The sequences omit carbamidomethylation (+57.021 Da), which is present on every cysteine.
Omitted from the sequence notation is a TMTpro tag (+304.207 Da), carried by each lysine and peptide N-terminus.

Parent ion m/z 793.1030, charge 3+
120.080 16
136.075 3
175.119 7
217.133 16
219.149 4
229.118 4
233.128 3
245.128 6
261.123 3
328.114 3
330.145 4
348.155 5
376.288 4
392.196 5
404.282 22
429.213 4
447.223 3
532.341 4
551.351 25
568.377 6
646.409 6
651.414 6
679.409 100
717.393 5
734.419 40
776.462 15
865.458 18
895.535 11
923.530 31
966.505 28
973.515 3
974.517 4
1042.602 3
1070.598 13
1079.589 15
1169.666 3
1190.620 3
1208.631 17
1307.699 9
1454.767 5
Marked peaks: 120.080: F immonium; 136.075: Y immonium; 175.119: y1; 217.133: PF-CO internal; 229.118: VE internal; 233.128: PY-CO internal; 245.128: PF internal; 261.123: PY internal; 330.145: TMP internal; 348.155: PYS internal; 376.288: a1; 392.196: PFF internal; 404.282: b1; 447.223: PYSV internal; 551.351: b2; 651.414: a3; 679.409: b3; 717.393: y6-NH3; 734.419: y6; 776.462: b4; 865.458: y7; 895.535: a5; 923.530: b5; 966.505: y8; 1042.602: a6; 1070.598: b6; 1079.589: y9; 1169.666: b7; 1190.620: y10-H2O; 1208.631: y10; 1307.699: y11; 1454.767: y12
Peptide matches:
  VFQPFFVELTMPYSVIR - 99%
Modifications: only the fixed ones
Elemental formula: C109[13C]7H174N22[15N]2O27S
Cleavages seen: 12 of 16
Protein's organism: Bos taurus
Residues whose order the peaks leave open: P12-I16

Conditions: The sample analysed here came from Mus musculus. The peptides come from proteins digested with trypsin. Mass spectrometer used: Orbitrap Fusion Lumos.